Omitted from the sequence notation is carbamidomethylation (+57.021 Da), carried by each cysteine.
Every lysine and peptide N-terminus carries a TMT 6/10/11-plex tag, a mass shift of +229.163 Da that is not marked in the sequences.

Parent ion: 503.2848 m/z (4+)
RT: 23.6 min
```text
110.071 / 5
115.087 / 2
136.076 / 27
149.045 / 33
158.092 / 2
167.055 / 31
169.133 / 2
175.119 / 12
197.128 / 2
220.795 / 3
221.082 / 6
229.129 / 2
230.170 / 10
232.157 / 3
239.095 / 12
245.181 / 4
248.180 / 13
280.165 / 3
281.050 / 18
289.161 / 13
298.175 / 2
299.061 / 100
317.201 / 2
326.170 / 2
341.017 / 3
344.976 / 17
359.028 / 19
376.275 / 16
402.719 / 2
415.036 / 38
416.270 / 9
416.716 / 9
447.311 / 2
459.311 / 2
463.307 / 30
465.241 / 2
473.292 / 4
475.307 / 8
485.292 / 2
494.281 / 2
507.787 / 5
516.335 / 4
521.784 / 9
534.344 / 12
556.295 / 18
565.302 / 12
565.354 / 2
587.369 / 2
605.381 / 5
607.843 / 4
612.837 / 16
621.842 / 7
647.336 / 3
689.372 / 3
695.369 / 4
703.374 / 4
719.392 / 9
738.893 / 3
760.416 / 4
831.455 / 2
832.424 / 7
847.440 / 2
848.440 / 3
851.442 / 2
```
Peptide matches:
1. HNVDHPISLYAASK - 0.99
Elemental formula: C85[13C]8H146N22[15N]2O25; Monoisotopic mass: 2009.1100 Da; Mass error: +0.0 ppm; Explained intensity: 34%; Observed mass: 2009.110 Da; Order taken from the database: H1-D4
Peak labels:
110.071 imm H
136.076 imm Y
230.170 tag ion
232.157 y2^2
280.165 internal PIS-18
298.175 internal PIS
376.275 y1
416.716 b5^2
463.307 y2
465.241 b6^2
516.335 y3-18
521.784 b7^2
534.344 y3
556.295 b8-18^2
565.302 b8^2
587.369 y4-18
605.381 y4
612.837 b9-18^2
621.842 b9^2
695.369 b4
703.374 b10^2
738.893 b11^2
832.424 b5
Probably mixed in: SGSWLAR (2+, m/z 503.29): y1 175.119, b4 647.336, y6 689.372, b5 760.416, b6 831.455

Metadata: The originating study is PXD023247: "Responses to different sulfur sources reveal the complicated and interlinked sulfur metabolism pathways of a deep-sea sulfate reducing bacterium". The sample analysed here came from Oceanidesulfovibrio marinus. Recorded for this sample: run type: fraction series; strain: CS1; material: cells. The peptides result from digestion with trypsin. Fragmentation by HCD; spectra measured on Q Exactive Plus.